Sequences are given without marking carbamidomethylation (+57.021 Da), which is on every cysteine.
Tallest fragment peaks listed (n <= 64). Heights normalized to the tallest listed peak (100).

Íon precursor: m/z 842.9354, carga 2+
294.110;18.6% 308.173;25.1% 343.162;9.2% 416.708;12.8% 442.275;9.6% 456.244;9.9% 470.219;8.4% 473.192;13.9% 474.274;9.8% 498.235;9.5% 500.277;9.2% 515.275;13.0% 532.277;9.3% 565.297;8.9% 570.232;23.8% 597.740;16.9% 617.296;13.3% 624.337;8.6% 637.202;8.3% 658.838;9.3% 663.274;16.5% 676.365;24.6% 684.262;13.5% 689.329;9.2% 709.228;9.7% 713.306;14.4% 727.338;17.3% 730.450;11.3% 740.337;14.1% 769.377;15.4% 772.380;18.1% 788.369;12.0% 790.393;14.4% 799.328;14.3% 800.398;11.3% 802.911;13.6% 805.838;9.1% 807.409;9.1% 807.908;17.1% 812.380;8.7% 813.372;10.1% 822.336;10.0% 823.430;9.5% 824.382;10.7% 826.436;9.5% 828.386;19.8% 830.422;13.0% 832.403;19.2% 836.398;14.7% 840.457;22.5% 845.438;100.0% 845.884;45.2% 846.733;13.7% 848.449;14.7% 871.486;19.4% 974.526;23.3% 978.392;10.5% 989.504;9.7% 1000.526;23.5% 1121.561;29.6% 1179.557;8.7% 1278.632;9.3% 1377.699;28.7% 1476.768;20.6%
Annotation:
b3: 308.17
y7-H2O: 772.38
y7: 790.39
y14(2+): 807.41
y14(2+) 13C: 807.91
y9: 974.53
y12: 1377.70
y13: 1476.77
Peptide call: AHVQQFLATEDALNK 0.90
Modified residues: none
Error: -1.1 ppm
Matched intensity: 15%
Backbone bonds with an ion: 5 of 14
Order taken from the database: Q4-F6, L7-A8, T9-K15

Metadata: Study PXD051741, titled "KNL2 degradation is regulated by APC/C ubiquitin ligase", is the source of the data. Derived from Arabidopsis thaliana. Experimental condition: extract: IgG bead affinity purification, in-gel tryptic digest. Digestion of the proteins employed trypsin. Measurements were performed with maXis as the instrument.